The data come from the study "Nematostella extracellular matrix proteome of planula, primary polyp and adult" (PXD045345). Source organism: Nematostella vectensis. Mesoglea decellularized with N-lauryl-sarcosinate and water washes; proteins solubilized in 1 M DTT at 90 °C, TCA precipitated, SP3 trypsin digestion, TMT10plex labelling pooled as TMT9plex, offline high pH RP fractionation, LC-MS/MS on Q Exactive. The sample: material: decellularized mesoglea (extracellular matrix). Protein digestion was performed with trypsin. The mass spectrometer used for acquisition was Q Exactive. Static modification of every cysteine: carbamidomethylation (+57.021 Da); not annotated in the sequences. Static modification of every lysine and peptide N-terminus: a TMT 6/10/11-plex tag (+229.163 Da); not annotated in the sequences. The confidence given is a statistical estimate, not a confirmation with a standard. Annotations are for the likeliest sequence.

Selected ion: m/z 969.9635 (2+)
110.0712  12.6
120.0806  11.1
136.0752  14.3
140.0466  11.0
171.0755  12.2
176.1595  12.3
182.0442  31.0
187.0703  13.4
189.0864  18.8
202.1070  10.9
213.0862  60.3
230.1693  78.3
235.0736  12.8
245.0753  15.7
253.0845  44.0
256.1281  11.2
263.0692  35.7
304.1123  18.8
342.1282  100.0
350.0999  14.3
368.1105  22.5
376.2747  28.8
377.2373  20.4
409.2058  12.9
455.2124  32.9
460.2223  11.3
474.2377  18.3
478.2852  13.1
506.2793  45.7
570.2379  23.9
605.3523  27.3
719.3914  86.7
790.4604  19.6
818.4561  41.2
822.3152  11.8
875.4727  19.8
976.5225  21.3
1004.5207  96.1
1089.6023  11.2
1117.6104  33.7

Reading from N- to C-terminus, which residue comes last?
Serine, i.e. S.

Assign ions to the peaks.
120.0806 → imm. F
187.0703 → internal GE
189.0864 → y2-64
213.0862 → internal PD
230.1693 → whole tag
235.0736 → y2-18
245.0753 → internal DE
253.0845 → y2
263.0692 → internal DM(+15.99)
304.1123 → y3-64
342.1282 → internal PDE
350.0999 → y3-18
368.1105 → y3
377.2373 → b1
455.2124 → internal ELPD
478.2852 → a2
506.2793 → b2
570.2379 → internal PDEID
605.3523 → b3
719.3914 → b4
790.4604 → a5
818.4561 → b5
822.3152 → y7
875.4727 → b6
976.5225 → a7
1004.5207 → b7
1117.6104 → b8

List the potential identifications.
FEVNVGELPDEIDM(+15.99)S
Assignment confidence: 99%

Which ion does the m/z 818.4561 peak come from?
m/z 818.4561: b5, the first 5 residues (FEVNV), charge 1+.

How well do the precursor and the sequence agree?
Since the calculated m/z is 969.9638, the error works out to -0.3 ppm.

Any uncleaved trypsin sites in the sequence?
Zero missed sites.

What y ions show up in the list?
y2, y3 and y7.